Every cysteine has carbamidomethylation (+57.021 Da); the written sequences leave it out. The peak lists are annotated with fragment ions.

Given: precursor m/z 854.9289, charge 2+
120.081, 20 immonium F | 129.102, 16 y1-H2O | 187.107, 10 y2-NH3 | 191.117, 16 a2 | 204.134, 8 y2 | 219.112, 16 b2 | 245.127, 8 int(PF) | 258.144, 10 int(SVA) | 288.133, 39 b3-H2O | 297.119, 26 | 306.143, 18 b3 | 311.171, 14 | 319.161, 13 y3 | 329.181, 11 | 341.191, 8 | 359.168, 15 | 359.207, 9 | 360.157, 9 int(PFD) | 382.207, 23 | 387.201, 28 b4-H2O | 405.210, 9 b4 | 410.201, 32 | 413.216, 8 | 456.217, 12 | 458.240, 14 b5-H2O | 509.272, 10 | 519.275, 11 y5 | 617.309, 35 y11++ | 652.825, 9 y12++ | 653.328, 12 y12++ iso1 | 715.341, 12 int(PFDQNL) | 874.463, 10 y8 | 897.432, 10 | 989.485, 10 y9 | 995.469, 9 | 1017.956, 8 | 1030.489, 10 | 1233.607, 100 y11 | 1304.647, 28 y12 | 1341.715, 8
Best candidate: AFSVAPFDQNLSIDGK
Probability: 0.99
Elemental formula: C77H117N19O25
Error: -2.1 ppm
Explained intensity: 69%
Protein's organism: Homo sapiens
Stretches of unproven order: A1-F2, P6-F7, Q9-L11, S12-I13, G15-K16

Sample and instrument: The analysed material came from Homo sapiens. Conditions of this sample: strain: K562; treatment: none (nuclear proteome); extract: nuclear extract, FASP digest; method: label-free, SAX fractionation; fraction: SAX pH 8. Fragmentation by HCD.